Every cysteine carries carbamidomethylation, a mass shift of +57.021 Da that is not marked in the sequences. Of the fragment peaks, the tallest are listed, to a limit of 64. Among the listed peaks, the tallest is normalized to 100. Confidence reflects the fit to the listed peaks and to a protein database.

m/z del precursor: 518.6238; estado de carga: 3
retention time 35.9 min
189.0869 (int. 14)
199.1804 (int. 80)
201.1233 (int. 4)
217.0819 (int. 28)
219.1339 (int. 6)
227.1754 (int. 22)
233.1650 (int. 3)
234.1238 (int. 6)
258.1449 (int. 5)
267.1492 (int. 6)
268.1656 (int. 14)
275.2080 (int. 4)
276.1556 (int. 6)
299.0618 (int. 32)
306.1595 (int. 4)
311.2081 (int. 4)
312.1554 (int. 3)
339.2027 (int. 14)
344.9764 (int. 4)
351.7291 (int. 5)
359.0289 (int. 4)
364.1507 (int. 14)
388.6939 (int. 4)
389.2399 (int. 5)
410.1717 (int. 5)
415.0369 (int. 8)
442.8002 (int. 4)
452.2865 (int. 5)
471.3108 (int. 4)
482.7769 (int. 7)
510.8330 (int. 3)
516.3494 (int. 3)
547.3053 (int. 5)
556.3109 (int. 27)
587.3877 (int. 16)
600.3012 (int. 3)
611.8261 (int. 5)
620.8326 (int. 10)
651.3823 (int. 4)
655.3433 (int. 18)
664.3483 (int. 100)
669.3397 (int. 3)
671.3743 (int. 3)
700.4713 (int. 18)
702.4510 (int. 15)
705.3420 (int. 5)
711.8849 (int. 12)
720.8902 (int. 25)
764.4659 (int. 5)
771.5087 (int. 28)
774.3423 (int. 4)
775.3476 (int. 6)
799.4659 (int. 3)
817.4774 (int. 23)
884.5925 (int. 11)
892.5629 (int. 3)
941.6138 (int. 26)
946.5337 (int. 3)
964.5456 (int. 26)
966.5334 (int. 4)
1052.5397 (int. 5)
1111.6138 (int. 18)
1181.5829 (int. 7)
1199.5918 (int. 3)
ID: LLSEFFDGKKLEK [99%]
Modifications: none
Molecular formula: C73H116N16O21
Calculated monoisotopic mass: 1552.8501 Da
Explained intensity: 63%
Cleavages seen: 9 of 12
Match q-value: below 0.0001
Source protein: Ribosome-associated molecular chaperone SSB1 (SSB1, G0SCU5)
Location: 353-365
Organism: Chaetomium thermophilum
Precursor neutral mass: 1552.850 Da
Annotation:
189.0869 (int. 14) internal SE-CO
199.1804 (int. 80) a2
201.1233 (int. 4) internal LS
217.0819 (int. 28) internal SE
219.1339 (int. 6) ?
227.1754 (int. 22) b2
233.1650 (int. 3) ?
234.1238 (int. 6) ?
258.1449 (int. 5) y2-H2O
267.1492 (int. 6) ?
268.1656 (int. 14) ?
275.2080 (int. 4) ?
276.1556 (int. 6) y2
299.0618 (int. 32) ?
306.1595 (int. 4) ?
311.2081 (int. 4) ?
312.1554 (int. 3) ?
339.2027 (int. 14) ?
344.9764 (int. 4) ?
351.7291 (int. 5) y6++
359.0289 (int. 4) ?
364.1507 (int. 14) internal SEF
388.6939 (int. 4) ?
389.2399 (int. 5) y3
410.1717 (int. 5) internal FFD
415.0369 (int. 8) ?
442.8002 (int. 4) ?
452.2865 (int. 5) ?
471.3108 (int. 4) ?
482.7769 (int. 7) y8++
510.8330 (int. 3) ?
516.3494 (int. 3) ?
547.3053 (int. 5) y9-H2O++
556.3109 (int. 27) y9++
587.3877 (int. 16) ?
600.3012 (int. 3) ?
611.8261 (int. 5) y10-H2O++
620.8326 (int. 10) y10++
651.3823 (int. 4) ?
655.3433 (int. 18) y11-H2O++
664.3483 (int. 100) y11++
669.3397 (int. 3) ?
671.3743 (int. 3) ?
700.4713 (int. 18) ?
702.4510 (int. 15) y6
705.3420 (int. 5) ?
711.8849 (int. 12) y12-H2O++
720.8902 (int. 25) y12++
764.4659 (int. 5) ?
771.5087 (int. 28) ?
774.3423 (int. 4) ?
775.3476 (int. 6) ?
799.4659 (int. 3) y7-H2O
817.4774 (int. 23) y7
884.5925 (int. 11) ?
892.5629 (int. 3) ?
941.6138 (int. 26) ?
946.5337 (int. 3) y8-H2O
964.5456 (int. 26) y8
966.5334 (int. 4) ?
1052.5397 (int. 5) ?
1111.6138 (int. 18) y9
1181.5829 (int. 7) ?
1199.5918 (int. 3) ?

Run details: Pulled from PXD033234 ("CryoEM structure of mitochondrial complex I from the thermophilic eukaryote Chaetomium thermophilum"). The material is from Thermochaetoides thermophila. Sample conditions: material: purified mitochondrial complex I. Proteolytic enzyme: trypsin. Acquired on Orbitrap Fusion Lumos with HCD.